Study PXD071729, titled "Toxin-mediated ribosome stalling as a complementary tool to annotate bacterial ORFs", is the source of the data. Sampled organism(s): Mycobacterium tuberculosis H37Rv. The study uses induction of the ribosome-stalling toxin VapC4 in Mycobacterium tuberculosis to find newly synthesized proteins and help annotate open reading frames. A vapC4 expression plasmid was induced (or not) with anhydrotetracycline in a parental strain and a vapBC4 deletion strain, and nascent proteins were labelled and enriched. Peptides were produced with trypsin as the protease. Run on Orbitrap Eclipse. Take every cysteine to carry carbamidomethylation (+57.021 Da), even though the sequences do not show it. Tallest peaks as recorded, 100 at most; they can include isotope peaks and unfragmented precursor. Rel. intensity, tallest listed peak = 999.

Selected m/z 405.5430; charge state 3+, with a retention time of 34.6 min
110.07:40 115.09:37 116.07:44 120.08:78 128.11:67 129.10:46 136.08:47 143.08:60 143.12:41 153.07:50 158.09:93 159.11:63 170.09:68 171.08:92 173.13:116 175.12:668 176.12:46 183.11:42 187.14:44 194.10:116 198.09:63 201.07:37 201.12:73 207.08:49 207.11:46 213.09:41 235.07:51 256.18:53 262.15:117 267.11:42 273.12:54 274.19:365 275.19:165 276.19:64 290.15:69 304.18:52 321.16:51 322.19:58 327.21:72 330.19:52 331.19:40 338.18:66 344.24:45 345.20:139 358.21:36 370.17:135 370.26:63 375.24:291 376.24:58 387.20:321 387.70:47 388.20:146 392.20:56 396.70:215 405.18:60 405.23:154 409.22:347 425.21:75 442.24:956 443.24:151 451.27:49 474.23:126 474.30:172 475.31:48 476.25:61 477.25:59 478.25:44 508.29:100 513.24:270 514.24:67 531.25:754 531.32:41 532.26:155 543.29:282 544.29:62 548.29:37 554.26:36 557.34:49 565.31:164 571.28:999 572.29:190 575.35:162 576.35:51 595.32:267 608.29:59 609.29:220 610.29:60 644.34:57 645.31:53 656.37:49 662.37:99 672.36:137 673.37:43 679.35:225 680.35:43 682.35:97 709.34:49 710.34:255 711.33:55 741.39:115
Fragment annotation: 175.12 (y1), 290.15 (y2), 387.20 (y3), 194.10 (y3^2), 474.23 (y4), 531.25 (y5), 644.34 (y6), 256.18 (b2), 327.21 (b3), 442.24 (b4), 571.28 (b5), 741.39 (b7), 158.09 (y1-NH3), 273.12 (y2-NH3), 370.17 (y3-NH3), 513.24 (y5-H2O), 120.08 (b2-NH3^2), 425.21 (b4-NH3), 554.26 (b5-NH3), 543.29 (a5), 213.09 (internal PD), 176.12 (y1+i), 388.20 (y3+i), 443.24 (b4+i), 514.24 (y5-H2O+i), 532.26 (y5+i), 544.29 (a5+i), 572.29 (b5+i)
Top candidate: RVADELGSPDR (0.99)
Error: +1.7 ppm; Share of listed intensity explained: 49%; Bonds covered: 9 of 10; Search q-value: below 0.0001; Protein's organism: Mycobacterium tuberculosis; Neutral mass: 1213.607 Da; Order taken from the database: R1-V2
Probably mixed in: QSSVSFR, charge 2, m/z 405.71; its peaks: 322.19 (y2), 409.22 (y3), 508.29 (y4), 595.32 (y5), 682.35 (y6)